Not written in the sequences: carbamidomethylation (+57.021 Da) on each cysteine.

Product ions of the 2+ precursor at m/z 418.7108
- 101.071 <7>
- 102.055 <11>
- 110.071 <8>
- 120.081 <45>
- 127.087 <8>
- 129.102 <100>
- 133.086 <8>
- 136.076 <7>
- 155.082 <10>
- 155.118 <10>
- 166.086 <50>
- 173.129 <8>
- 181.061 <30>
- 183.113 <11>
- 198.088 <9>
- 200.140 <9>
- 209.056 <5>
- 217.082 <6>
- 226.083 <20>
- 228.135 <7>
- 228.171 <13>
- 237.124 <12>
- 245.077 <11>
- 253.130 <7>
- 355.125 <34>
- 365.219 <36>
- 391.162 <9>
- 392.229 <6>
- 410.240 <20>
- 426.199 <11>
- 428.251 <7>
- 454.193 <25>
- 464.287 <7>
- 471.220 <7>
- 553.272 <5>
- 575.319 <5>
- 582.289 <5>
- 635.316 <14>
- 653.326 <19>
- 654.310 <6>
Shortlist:
1. QDEVKAF (confidence 0.99)
Mods: none
Formula: C37H57N9O13
Mass error: -0.6 ppm
Protein's organism: Caenorhabditis elegans
Observed mass: 835.407 Da
Residues whose order the peaks leave open: Q1-E3
Peaks accounted for:
ion	m/z
y1	166.086
y2	237.124
y3	365.219
y4	464.287
y5-H2O	575.319
b2-H2O	226.083
b3-H2O	355.125
b4-H2O	454.193
b5-H2O	582.289
b6-H2O	653.326
b6-NH3	654.310
a1	101.071
int KA	200.140
int DE-CO	217.082
int VK	228.171
int DE	245.077
int EVKA	428.251
Imm-E	102.055
Imm-F	120.081

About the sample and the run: Organism: Caenorhabditis elegans. Sample conditions: strain: syp-4::ha(ie29); gfp::cosa-1(meIs8); genotype: HA-tagged SYP-4, GFP-tagged COSA-1; material: meiotic nuclei from germline; time: young adult (48 hours after L1); medium: peptone-enriched nematode growth medium with E. coli OP50; treatment: bait: anti-HA antibody (SYP-4::HA); extract: anti-HA immunoprecipitation, in-gel digestion. The enzyme used for digestion was chymotrypsin.